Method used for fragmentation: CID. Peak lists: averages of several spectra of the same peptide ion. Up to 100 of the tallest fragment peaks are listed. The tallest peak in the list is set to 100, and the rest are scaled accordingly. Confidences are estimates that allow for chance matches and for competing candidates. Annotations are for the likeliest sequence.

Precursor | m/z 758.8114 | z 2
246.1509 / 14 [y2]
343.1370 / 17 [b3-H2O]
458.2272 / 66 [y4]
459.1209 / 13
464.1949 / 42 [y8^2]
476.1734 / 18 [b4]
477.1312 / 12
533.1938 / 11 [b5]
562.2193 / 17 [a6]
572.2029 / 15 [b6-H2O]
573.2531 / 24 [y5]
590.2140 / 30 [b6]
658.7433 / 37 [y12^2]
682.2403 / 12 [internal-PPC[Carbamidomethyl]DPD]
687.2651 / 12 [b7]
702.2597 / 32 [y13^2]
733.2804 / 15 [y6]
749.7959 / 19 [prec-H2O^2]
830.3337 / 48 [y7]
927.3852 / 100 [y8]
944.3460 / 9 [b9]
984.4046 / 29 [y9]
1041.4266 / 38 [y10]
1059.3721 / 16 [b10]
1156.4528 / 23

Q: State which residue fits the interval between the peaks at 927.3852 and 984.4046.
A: Measured gap 57.0194 versus residue mass 57.0215: a match to glycine (G).

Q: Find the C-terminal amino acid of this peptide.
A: Arginine (R)

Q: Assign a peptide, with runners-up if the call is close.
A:
- ISC[Carbamidomethyl]DGGPPC[Carbamidomethyl]DPDAR: confident

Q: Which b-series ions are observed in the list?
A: b4, b5, b6, b7, b9 and b10.

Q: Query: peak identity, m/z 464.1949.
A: The peak at m/z 464.1949 belongs to y8^2, i.e. the last 8 residues (PPCDPDAR), charge 2+.